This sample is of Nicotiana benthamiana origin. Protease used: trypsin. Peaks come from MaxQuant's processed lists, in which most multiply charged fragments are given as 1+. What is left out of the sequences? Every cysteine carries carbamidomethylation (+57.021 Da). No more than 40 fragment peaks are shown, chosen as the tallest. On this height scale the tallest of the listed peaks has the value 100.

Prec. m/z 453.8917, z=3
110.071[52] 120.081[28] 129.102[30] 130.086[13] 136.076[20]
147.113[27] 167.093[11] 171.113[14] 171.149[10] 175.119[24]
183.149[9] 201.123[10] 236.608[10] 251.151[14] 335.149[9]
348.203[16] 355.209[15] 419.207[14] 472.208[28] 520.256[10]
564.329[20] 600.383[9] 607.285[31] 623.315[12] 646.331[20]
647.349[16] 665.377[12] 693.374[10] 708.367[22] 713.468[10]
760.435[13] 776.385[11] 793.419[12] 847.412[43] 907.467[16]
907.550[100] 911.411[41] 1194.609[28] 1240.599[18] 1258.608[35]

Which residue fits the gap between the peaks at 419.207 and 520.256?
The gap comes to 101.049. The residue that fits is threonine (T), residue mass 101.048.

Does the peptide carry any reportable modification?
Reportable modification: yes; oxidation on M7 and oxidation on M10.

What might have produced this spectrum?
TPLHPFM(+15.99)TPM(+15.99)R
Confidence in the match: 99%

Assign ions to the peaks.
175.119 y1; 419.207 y3; 520.256 y4; 911.411 y7; 1258.608 y10; 693.374 b6; 355.209 y3-CH4SO; 847.412 y7-CH4SO; 1194.609 y10-CH4SO; 1240.599 y10-H2O; 171.113 a2; 665.377 a6; 348.203 internal-PLH; 110.071 imm H; 120.081 imm F